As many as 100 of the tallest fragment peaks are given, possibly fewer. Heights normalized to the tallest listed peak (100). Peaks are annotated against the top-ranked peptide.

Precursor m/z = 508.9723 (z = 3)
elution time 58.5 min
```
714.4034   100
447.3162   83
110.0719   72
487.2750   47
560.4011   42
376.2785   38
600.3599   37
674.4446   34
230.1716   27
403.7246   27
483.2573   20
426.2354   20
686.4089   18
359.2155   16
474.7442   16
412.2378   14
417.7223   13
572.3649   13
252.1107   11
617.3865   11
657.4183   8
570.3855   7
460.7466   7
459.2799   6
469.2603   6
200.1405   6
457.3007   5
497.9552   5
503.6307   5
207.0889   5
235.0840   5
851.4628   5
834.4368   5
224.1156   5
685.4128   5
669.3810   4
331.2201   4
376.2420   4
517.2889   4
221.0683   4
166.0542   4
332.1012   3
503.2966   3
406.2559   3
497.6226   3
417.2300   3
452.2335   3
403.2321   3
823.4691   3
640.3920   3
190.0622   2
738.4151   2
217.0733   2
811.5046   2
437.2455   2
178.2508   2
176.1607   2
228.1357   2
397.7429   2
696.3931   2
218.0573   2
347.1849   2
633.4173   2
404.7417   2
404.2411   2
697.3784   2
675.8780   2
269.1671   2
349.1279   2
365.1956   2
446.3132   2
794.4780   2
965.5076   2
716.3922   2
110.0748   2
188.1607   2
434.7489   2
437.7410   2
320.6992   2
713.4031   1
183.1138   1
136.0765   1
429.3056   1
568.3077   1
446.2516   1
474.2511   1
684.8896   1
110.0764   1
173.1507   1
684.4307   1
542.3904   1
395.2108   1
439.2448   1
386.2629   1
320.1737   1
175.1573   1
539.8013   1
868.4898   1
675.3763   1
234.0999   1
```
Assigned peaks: y1 = 376.2785 | y2 = 447.3162 | y3 = 560.4011 | y4 = 674.4446 | y5 = 811.5046 | y5(2+) = 406.2559 | b1 = 359.2155 | b2 = 487.2750 | b3 = 600.3599 | b4 = 714.4034 | b5 = 851.4628 | b5(2+) = 426.2354 | b6 = 965.5076 | b6(2+) = 483.2573 | b7(2+) = 539.8013 | y2-H2O = 429.3056 | y3-H2O = 542.3904 | y4-NH3 = 657.4183 | y5-NH3 = 794.4780 | y5-NH3(2+) = 397.7429 | b2-H2O = 469.2603 | b4-H2O = 696.3931 | b4-NH3 = 697.3784 | b5-NH3 = 834.4368 | b5-H2O(2+) = 417.2300 | b5-NH3(2+) = 417.7223 | b6-H2O(2+) = 474.2511 | b6-NH3(2+) = 474.7442 | a1 = 331.2201 | a2 = 459.2799 | a3 = 572.3649 | a4 = 686.4089 | a5 = 823.4691 | p-NH3(3+) = 503.2966 | internal-LN-CO = 200.1405 | internal-NH-CO = 224.1156 | internal-LN = 228.1357 | internal-NH = 252.1107 | internal-LNH = 365.1956 | imm(H) = 110.0719 | intact tag = 230.1716 | p-NH3(3+) M+1 = 503.6307
Candidates, best first:
  [TMT6plex]-EQLNHNIAK[TMT6plex] (confidence 0.99)
Modifications: a TMT 6/10/11-plex tag on the N-terminus and a TMT 6/10/11-plex tag on K9
Formula: C61[13C]8H115N17[15N]2O19
Monoisotopic mass: 1523.8826 Da
Mass error: +8.2 ppm
Explained intensity: 79%
Bond coverage: 8 of 8
Protein match: DNA-binding ferritin-like protein (Dps family) (Dhaf_1681, B8FPR3)
Measured neutral mass: 1523.895 Da

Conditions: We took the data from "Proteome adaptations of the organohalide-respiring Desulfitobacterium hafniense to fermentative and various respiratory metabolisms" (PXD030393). organism=Desulfitobacterium hafniense DCB-2. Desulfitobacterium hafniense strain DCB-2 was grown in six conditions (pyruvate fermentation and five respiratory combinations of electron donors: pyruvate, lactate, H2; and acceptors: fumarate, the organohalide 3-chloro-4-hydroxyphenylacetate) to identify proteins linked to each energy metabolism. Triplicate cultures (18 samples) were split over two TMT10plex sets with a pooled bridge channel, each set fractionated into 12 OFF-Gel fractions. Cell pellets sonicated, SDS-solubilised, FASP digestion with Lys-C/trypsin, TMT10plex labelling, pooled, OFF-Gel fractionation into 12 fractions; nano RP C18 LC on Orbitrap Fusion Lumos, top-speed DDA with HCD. Sample details: strain: DCB-2; material: cells; extract: OFF-Gel peptide fraction; fraction: 09. Peptides were produced with trypsin as the protease. Which instrument and fragmentation? Orbitrap Fusion Lumos and HCD.